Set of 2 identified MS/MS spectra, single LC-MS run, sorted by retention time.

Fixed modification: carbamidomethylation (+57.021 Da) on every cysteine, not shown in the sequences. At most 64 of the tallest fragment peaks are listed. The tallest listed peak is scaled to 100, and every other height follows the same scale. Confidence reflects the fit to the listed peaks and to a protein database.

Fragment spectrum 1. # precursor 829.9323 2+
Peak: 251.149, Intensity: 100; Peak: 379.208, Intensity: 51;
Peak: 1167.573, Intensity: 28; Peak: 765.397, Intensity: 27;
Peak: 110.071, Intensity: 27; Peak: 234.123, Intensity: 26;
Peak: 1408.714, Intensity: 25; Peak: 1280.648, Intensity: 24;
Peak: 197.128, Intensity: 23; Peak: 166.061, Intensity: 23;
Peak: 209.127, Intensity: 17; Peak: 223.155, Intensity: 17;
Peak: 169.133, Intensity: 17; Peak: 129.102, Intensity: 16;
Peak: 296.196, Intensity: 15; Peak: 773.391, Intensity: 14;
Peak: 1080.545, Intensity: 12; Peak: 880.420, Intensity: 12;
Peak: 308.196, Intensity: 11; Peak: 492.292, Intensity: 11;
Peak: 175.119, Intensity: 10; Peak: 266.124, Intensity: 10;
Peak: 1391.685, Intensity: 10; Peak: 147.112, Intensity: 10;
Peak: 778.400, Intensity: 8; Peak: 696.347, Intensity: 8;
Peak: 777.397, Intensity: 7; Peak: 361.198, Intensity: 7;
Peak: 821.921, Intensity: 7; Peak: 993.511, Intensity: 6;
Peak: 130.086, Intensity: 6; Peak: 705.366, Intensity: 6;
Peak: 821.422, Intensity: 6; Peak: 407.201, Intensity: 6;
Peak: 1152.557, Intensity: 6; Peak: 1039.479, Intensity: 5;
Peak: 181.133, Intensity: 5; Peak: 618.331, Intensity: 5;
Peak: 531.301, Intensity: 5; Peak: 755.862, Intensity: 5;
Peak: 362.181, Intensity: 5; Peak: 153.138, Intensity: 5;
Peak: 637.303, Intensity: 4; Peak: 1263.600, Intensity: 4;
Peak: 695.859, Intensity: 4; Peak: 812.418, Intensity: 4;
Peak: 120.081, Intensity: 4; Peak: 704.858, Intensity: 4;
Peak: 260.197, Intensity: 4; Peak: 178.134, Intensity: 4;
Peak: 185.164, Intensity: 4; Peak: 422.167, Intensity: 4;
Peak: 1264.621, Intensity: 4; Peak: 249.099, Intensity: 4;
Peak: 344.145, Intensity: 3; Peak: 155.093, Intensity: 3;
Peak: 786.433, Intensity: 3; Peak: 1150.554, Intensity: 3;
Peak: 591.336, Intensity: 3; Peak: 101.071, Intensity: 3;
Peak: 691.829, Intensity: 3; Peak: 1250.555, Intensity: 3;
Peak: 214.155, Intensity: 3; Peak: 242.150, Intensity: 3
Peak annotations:
147.112,y1 +K
531.301,y5
618.331,y6 +S
765.397,y7 +F
880.420,y8 +D
993.511,y9 +I
1080.545,y10 +S
1167.573,y11 +S
1280.648,y12 +L
1408.714,y13 +Q
704.858,y13^2+
773.391,y14^2+ +H
251.149,b2 +LH
379.208,b3 +Q
492.292,b4 +L
129.102,y1-18
130.086,y1-17
1150.554,y11-17
1391.685,y13-17
695.859,y13-18^2+
696.347,y13-17^2+
361.198,b3-18
362.181,b3-17
223.155,a2
821.422,precursor-17^2+
214.155,int. QL-28
242.150,int. QL
266.124,int. HQ
101.071,imm(Q)
110.071,imm(H)
120.081,imm(F)
705.366,y13^2+ isotope
821.921,precursor-17^2+ isotope
Interpretation: LHQLSSIDFSGGNRK (prob. 0.99)
Modifications: none | Theoretical neutral mass: 1657.8536 Da | Neutral mass: 1657.850 Da

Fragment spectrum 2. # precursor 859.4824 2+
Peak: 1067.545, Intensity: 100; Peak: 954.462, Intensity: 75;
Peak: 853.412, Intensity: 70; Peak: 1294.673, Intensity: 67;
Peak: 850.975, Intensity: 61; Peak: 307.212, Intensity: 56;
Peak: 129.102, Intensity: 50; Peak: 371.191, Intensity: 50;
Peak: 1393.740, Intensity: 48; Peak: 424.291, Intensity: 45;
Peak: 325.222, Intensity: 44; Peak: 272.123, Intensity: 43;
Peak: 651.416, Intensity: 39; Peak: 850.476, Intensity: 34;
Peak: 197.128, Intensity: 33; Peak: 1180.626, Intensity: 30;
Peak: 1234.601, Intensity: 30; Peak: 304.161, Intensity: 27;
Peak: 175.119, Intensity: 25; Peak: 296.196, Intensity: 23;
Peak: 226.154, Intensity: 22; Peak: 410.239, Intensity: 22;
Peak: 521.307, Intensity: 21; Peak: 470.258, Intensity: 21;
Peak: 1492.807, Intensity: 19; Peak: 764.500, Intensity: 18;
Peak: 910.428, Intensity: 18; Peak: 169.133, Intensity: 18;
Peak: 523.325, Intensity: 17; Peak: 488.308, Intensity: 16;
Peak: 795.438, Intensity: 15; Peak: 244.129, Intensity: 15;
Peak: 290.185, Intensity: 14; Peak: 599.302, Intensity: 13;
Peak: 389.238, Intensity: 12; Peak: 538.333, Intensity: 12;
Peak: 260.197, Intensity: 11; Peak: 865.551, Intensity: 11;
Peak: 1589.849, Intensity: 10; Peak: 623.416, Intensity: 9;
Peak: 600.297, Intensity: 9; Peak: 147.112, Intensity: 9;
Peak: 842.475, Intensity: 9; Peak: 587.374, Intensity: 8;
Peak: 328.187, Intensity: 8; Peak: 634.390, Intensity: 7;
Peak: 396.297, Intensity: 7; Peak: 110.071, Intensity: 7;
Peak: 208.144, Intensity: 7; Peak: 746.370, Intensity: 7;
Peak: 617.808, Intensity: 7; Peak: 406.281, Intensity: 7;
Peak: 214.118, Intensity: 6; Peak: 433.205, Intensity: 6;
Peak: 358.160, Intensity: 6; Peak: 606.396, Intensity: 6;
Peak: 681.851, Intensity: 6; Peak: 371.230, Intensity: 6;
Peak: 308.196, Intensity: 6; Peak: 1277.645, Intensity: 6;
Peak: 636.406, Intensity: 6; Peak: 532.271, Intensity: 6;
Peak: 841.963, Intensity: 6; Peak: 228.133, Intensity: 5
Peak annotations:
175.119,y1 +R
304.161,y2 +E
433.205,y3 +E
532.271,y4 +V
853.412,y7 +PSH
954.462,y8 +T
1067.545,y9 +I
1180.626,y10 +I
1294.673,y11 +N
1393.740,y12 +V
1492.807,y13 +V
1589.849,y14 +P
795.438,y14^2+
226.154,b2 +KP
325.222,b3 +V
424.291,b4 +V
538.333,b5 +N
651.416,b6 +I
764.500,b7 +I
865.551,b8 +T
1277.645,y11-17
208.144,b2-18
307.212,b3-18
308.196,b3-17
406.281,b4-18
521.307,b5-17
634.390,b6-17
396.297,a4
850.476,precursor-18^2+
850.975,precursor-17^2+
169.133,int. PV-28
197.128,int. PV
214.118,int. VN
228.133,int. NI
296.196,int. PVV
358.160,int. VEE
410.239,int. PVVN
523.325,int. PVVNI
636.406,int. PVVNII
110.071,imm(H)
Interpretation: KPVVNIITPSHVEER (prob. 0.99)
Modifications: none | Theoretical neutral mass: 1716.9523 Da | Neutral mass: 1716.950 Da

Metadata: This sample is of Homo sapiens origin. Experimental condition: run type: fraction series; strain: MHCC97H; material: cells; health: hepatocellular carcinoma; method: Q Exactive, data-dependent LC-MS/MS. Acquired with HCD fragmentation.